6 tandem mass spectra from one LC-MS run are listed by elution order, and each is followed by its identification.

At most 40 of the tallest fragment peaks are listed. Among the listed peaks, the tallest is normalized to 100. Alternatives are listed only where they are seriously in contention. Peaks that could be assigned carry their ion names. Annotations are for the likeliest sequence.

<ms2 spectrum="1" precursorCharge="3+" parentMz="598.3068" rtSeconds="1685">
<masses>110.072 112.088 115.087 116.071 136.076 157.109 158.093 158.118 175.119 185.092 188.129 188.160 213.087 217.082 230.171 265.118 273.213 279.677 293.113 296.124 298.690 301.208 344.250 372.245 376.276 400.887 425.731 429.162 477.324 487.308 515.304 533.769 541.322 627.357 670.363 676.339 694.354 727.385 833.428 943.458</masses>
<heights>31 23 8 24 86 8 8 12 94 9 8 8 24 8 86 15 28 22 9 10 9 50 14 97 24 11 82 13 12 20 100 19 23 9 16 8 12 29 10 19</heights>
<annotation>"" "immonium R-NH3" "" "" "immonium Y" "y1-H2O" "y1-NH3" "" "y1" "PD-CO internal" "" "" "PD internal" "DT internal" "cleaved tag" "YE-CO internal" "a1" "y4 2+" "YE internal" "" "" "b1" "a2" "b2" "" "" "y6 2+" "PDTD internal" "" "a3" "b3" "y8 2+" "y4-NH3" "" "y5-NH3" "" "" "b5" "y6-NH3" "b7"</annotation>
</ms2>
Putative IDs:
  [+229.1629]-AAE[+14.0157]PDTDYENLRR (0.90)

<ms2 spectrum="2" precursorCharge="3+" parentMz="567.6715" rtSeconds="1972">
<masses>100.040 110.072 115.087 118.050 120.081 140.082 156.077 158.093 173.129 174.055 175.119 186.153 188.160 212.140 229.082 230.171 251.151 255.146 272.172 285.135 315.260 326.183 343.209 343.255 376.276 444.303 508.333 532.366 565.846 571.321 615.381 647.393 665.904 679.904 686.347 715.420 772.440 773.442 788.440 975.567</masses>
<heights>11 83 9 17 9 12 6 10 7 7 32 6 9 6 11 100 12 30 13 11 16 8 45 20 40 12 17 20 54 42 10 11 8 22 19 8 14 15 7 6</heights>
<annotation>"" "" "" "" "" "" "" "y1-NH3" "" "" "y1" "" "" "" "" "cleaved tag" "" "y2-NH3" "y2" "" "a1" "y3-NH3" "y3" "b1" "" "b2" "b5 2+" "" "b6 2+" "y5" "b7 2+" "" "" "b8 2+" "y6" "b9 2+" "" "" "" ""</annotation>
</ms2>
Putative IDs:
  [+229.1629]-ITVK[+229.1629]DDVEAPR (0.99)

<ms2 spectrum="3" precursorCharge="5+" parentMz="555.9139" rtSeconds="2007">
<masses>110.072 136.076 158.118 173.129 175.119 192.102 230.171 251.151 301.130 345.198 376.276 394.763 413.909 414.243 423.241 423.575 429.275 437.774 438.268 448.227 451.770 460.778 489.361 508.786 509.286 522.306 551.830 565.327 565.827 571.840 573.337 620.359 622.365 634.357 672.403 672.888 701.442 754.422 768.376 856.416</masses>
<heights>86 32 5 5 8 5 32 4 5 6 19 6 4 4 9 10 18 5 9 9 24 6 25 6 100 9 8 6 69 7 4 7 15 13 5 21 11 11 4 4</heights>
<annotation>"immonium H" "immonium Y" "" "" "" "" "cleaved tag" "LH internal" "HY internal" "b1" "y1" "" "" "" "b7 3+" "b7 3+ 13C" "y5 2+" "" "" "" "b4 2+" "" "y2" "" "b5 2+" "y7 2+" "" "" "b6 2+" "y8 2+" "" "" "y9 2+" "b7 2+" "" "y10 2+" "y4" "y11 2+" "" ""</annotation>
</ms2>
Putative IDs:
  [+229.1629]-DAK[+229.1629]EN[+0.9840]LHYTTVADRPDIK[+229.1629] picked at isotope +1 (0.90)

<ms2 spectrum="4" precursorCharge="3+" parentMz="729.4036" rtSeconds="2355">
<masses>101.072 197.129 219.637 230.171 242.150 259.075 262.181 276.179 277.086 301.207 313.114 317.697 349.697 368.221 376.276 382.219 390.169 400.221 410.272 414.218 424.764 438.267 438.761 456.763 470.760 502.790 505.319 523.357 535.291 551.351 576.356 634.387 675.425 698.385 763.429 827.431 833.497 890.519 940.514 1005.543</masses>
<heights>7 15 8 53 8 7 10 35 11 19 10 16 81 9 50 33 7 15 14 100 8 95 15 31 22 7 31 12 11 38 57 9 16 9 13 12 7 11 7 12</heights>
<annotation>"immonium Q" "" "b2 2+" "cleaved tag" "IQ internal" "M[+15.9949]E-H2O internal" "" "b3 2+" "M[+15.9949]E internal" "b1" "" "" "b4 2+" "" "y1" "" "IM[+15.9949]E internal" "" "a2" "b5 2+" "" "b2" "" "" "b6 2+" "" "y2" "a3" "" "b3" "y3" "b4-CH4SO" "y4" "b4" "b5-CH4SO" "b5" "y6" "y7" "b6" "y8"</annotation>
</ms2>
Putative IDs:
  [+229.1629]-AHIM[+15.9949]EIQLN[+0.9840]GGTVAEK[+229.1629] (0.99)

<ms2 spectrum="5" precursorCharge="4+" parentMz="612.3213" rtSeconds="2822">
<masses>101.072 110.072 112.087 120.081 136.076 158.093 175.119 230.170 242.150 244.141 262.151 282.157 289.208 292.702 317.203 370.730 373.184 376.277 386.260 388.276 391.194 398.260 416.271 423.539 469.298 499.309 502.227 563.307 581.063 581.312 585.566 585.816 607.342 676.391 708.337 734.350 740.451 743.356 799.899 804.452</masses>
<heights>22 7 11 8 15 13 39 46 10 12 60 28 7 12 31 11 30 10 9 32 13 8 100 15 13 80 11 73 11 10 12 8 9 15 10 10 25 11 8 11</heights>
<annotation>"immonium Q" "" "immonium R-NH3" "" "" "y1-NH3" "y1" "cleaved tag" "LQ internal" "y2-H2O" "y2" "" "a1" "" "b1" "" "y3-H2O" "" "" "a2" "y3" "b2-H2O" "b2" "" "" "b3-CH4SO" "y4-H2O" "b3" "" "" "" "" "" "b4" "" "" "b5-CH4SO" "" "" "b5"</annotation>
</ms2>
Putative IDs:
  [+229.1629]-SVM[+15.9949]LQIAATELEK[+229.1629]EESR and a calcium ion in place of two protons (+37.947 Da), position not fixed by the fragments (0.90)

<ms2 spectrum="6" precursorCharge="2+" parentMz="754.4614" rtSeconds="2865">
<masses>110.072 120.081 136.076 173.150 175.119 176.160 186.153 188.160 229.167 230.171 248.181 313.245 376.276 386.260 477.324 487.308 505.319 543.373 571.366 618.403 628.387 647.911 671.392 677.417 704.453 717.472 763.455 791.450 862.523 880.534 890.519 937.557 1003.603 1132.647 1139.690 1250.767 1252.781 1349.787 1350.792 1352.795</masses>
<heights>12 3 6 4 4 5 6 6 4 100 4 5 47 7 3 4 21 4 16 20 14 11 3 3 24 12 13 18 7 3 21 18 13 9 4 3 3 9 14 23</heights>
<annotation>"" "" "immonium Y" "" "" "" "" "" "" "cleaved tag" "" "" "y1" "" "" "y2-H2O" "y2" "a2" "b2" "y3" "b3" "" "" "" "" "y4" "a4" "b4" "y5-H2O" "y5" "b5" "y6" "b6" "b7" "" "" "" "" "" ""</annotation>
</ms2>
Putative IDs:
  [+229.1629]-IK[+100.0160]GYVIEK[+229.1629] (0.90)

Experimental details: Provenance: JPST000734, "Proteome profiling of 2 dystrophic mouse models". The sample material stems from Mus musculus. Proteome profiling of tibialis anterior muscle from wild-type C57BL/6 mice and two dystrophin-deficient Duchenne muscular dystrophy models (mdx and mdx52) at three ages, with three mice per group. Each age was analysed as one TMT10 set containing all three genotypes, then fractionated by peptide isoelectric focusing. Conditions of this sample: strain: C57BL/6 background; material: tibialis anterior muscle; health: mixed: healthy and Duchenne muscular dystrophy models; time: 80 weeks of age; multiplexed genotypes: wild type, mdx, mdx52 (3 mice each); fraction: IEF fraction 56. Protease for the digest: trypsin. These are HCD spectra acquired on Q Exactive.